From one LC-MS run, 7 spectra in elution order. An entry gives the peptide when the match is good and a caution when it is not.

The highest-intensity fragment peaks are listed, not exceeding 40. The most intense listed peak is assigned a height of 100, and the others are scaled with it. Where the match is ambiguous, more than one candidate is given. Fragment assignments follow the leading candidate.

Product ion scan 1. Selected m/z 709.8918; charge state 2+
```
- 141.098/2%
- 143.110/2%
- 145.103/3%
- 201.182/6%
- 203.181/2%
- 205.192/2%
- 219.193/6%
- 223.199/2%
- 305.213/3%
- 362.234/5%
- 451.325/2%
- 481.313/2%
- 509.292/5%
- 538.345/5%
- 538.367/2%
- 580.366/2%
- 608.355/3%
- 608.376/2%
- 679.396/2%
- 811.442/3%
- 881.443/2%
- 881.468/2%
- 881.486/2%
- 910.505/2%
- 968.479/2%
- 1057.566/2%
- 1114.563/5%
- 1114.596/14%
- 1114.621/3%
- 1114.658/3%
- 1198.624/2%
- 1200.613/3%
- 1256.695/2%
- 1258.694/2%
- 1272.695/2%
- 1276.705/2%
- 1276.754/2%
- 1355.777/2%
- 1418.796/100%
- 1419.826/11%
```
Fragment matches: y(1) 451.33, y(2) 580.37, y(7) 1057.57, b(1) 362.23, whole tag 305.21
Interpretation: [+304.2054]-GTTAFGEK[+304.2054] (0.35)

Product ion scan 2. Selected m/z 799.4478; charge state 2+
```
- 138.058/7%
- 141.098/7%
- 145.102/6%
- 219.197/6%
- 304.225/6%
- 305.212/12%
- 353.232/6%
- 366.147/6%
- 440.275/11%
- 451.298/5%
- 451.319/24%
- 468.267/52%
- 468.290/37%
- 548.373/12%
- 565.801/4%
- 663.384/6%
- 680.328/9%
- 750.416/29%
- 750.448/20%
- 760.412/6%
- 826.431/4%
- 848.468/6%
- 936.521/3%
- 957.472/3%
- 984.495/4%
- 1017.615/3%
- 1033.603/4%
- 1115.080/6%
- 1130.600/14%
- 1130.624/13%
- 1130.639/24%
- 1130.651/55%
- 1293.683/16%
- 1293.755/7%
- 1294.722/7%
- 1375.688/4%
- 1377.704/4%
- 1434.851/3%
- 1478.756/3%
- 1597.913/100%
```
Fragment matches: y(1) 451.32, y(4) 750.42, y(6) 936.52, y(7) 1033.60, y(8) 1130.64, b(1) 468.27, b(5) 848.47, a(1) 440.28, whole tag 305.21
Interpretation: [+304.2054]-YPPSVPSDK[+304.2054] (0.70)

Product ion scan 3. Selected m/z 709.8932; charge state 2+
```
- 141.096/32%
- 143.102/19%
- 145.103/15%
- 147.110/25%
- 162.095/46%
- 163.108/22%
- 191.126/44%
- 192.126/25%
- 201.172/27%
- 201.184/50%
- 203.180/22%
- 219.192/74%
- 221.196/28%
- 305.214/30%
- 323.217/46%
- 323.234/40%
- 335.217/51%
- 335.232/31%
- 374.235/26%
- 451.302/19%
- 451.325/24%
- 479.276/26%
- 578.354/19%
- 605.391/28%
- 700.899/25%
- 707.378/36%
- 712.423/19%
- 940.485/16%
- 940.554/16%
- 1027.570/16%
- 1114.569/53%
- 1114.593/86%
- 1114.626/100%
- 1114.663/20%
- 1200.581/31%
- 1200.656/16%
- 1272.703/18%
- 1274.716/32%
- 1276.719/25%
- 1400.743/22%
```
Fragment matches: y(1) 451.33, y(3) 712.42, y(5) 940.55, y(6) 1027.57, b(2) 479.28, b(3) 578.35, b(4) 707.38, p-H2O 2+ 700.90, whole tag 305.21
Interpretation: [+304.2054]-SSVENFK[+304.2054] (0.65)

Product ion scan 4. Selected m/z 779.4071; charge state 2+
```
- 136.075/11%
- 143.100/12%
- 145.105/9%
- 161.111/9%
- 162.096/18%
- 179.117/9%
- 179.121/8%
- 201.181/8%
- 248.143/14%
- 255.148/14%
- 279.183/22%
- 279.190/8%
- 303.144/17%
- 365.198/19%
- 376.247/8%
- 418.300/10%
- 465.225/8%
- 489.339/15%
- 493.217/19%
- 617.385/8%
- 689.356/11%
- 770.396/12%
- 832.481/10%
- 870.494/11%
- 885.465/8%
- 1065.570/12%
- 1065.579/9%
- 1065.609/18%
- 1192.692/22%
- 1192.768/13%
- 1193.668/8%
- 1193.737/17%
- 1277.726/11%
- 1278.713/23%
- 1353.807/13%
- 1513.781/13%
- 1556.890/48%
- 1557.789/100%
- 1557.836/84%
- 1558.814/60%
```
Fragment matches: y(11) 1065.61, b(3) 493.22, b(5) 689.36, b(7) 885.47, y(2)-NH3 255.15, a(3) 465.23, p-H2O 2+ 770.40, immonium Y 136.08
Interpretation: [+42.0106]-MYRPVPVAASATPR (0.60)

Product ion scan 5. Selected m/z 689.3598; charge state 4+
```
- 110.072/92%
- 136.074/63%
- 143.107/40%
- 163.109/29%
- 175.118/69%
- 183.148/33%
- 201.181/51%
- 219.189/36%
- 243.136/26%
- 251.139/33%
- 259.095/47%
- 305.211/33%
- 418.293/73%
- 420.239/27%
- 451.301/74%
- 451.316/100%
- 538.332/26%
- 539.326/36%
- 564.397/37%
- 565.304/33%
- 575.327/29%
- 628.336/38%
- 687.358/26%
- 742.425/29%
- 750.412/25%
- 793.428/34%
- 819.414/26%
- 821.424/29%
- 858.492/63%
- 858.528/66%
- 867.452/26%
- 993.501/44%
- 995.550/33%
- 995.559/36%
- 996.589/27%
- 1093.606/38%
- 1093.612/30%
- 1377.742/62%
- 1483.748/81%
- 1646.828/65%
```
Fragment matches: y(1) 175.12, y(8) 858.49, y(9) 995.56, y(13) 2+ 750.41, b(1) 418.29, b(8) 2+ 628.34, b(10) 1483.75, b(11) 1646.83, p 2+ 1377.74, immonium H 110.07, immonium Y 136.07, whole tag 305.21
Interpretation: [+304.2054]-LQPRPEDDVEYLHGILESIAR (0.90)

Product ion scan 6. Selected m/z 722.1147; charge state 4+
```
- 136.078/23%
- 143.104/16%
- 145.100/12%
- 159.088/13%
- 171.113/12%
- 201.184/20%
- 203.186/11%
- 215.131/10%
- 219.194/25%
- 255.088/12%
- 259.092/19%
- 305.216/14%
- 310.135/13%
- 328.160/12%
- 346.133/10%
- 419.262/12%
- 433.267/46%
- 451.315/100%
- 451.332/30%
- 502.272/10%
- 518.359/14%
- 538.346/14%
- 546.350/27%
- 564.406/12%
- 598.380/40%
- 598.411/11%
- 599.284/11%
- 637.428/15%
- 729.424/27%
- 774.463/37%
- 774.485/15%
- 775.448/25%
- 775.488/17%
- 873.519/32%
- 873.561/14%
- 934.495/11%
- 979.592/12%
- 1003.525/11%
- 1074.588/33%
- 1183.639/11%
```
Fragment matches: y(1) 451.32, y(2) 598.38, y(3) 729.42, b(1) 433.27, b(2) 546.35, b(4) 774.46, b(5) 873.52, b(8)-NH3 1183.64, a(2) 518.36, internal EE 259.09
Interpretation: [+304.2054]-QLIDVPTEFSEEMSFVMFK[+304.2054] (0.90)

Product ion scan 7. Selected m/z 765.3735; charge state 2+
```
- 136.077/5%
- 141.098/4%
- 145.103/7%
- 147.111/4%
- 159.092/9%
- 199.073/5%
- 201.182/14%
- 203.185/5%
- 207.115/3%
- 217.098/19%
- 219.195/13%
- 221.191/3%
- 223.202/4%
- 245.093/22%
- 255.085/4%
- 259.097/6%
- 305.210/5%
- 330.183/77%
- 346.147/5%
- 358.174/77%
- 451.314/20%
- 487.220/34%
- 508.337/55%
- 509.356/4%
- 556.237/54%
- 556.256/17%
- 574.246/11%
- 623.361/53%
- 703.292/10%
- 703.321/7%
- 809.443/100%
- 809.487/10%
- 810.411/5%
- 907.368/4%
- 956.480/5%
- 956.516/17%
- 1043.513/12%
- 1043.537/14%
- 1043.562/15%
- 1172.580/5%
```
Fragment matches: none
Interpretation: no confident match

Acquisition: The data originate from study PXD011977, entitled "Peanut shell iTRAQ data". The sample material stems from Arachis hypogaea. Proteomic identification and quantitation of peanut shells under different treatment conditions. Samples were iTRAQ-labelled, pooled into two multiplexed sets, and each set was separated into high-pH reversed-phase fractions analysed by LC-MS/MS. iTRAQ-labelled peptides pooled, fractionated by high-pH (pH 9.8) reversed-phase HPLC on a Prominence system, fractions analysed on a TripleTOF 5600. Experimental condition: run type: fraction series; material: shell; extract: high-pH reversed-phase peptide fraction; itraq channels: mixed treatment conditions. Digestion enzyme: trypsin. Mass spectrometer: TripleTOF 5600.